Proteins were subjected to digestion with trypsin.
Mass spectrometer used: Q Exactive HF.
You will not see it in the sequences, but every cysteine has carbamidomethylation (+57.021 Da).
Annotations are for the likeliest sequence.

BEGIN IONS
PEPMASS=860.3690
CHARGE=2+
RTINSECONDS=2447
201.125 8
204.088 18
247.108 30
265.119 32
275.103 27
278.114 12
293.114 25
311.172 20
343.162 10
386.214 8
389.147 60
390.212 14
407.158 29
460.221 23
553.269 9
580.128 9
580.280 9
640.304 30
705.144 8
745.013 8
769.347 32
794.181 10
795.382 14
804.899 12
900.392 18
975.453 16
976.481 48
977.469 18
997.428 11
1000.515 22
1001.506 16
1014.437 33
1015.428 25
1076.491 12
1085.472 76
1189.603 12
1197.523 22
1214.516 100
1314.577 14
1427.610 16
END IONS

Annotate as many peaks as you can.
390.21 is y_3 +TNR | 553.27 is y_4 +Y | 640.30 is y_5 +S | 769.35 is y_6 +E | 900.39 is y_7 +M | 1014.44 is y_8 +N | 1085.47 is y_9 +A | 1214.52 is y_10 +E | 1427.61 is y_12 +NV | 293.11 is b_2 +EY | 407.16 is b_3 +N | 275.10 is b_2-H2O | 389.15 is b_3-H2O | 265.12 is a_2 | 278.11 is internal-YN | 343.16 is internal-NVE

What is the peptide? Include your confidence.
EYNVEANMESYTNR, probability 99%